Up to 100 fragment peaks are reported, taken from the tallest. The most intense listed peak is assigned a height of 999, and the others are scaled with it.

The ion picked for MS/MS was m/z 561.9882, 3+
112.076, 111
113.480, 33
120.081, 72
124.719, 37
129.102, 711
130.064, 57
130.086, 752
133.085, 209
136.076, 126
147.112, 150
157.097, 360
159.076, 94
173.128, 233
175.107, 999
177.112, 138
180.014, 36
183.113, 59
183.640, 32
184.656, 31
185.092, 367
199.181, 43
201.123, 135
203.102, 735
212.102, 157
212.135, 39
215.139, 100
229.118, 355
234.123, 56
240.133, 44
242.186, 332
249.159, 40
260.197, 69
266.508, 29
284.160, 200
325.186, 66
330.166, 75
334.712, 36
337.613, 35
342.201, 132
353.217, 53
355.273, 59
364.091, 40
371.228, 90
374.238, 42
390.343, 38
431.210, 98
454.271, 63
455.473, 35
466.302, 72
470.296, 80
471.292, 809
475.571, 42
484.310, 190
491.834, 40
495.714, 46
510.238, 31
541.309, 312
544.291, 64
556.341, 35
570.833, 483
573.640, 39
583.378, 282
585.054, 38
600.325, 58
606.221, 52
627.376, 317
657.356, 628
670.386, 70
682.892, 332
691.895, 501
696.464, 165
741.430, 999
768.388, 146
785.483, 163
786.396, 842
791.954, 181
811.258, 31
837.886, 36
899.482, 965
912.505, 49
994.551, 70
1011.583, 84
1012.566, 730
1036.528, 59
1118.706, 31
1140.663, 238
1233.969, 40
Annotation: 147.112 y(1); 260.197 y(2); 374.238 y(3); 471.292 y(4); 657.356 y(6); 786.396 y(7); 899.482 y(8); 1012.566 y(9); 1140.663 y(10); 570.833 y(10)²⁺; 627.376 y(11)²⁺; 691.895 y(12)²⁺; 741.430 y(13)²⁺; 791.954 y(14)²⁺; 203.102 b(2); 431.210 b(4); 544.291 b(5); 785.483 b(7); 129.102 y(1)-H2O; 130.086 y(1)-NH3; 242.186 y(2)-H2O; 768.388 y(7)-H2O; 994.551 y(9)-H2O; 682.892 y(12)-H2O²⁺; 185.092 b(2)-H2O; 284.160 b(3)-H2O; 175.107 a(2); 173.128 internal TV-CO; 183.113 internal TV-H2O; 201.123 internal TV; 212.102 internal PN; 229.118 internal VE; 325.186 internal PNL; 330.166 internal TVE; 342.201 internal VEI; 353.217 internal EIK-H2O; 371.228 internal EIK; 470.296 internal VEIK; 484.310 internal EIKI
Candidates, best first:
  TTVEIKIIEGEPNLK (confident, 99%)
Modifications: none
Formula: C75H130N18O25
Cleavages seen: 13 of 14
From protein: Polymeric immunoglobulin receptor (PIGR, P01833)
Location: 451-465
Observed mass: 1682.943 Da

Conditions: The sample was obtained from Homo sapiens. Protein digestion was performed with trypsin. Method used for fragmentation: HCD.